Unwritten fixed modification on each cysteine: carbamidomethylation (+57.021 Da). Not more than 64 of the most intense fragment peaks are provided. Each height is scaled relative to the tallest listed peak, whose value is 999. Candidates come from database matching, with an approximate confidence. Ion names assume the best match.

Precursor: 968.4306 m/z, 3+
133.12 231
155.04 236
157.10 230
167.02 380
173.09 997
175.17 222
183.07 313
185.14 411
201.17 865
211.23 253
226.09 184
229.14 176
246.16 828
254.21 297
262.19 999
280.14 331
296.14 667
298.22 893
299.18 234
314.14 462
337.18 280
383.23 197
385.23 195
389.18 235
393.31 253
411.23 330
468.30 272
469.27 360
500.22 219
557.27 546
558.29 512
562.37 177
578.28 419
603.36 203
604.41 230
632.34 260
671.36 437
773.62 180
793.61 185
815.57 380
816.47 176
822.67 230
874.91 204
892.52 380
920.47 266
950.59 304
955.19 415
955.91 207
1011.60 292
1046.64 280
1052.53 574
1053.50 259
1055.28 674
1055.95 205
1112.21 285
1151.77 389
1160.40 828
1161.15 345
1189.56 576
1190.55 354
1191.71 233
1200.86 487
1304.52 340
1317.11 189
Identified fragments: 175.17 y1 +R, 262.19 y2 +S, 246.16 y4++ +ND, 578.28 y5 +S, 892.52 y8 +SNI, 1052.53 y9 +C, 1189.56 y10 +H, 1304.52 y11 +D, 874.91 y15++, 955.19 y16++ +C, 1011.60 y17++ +I, 1055.28 y18++ +S, 1160.40 y20++ +PL, 201.17 b2 +SL, 157.10 y1-H2O, 254.21 b3-H2O, 173.09 a2, 1053.50 y9 isotope, 1190.55 y10 isotope
Proposed sequence: SLAPSEPLSICSDELDHCSNISNDSR
Match probability: 99%
Close rivals: none
Calculated monoisotopic mass: 2902.2709 Da; Precursor error: -0.3 ppm; Backbone bonds with an ion: 14 of 25; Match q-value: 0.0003; Neutral mass: 2902.270 Da

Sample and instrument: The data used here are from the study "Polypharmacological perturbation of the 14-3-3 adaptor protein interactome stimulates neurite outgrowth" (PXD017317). Sample from Rattus norvegicus. Experimental condition: material: cortical neuron lysate; time: 7 days in vitro; extract: GST-14-3-3 epsilon pull-down. Peptides were generated by digestion with trypsin. Recorded on Orbitrap Fusion. Fragment masses are of low resolution, good to about 0.5 m/z.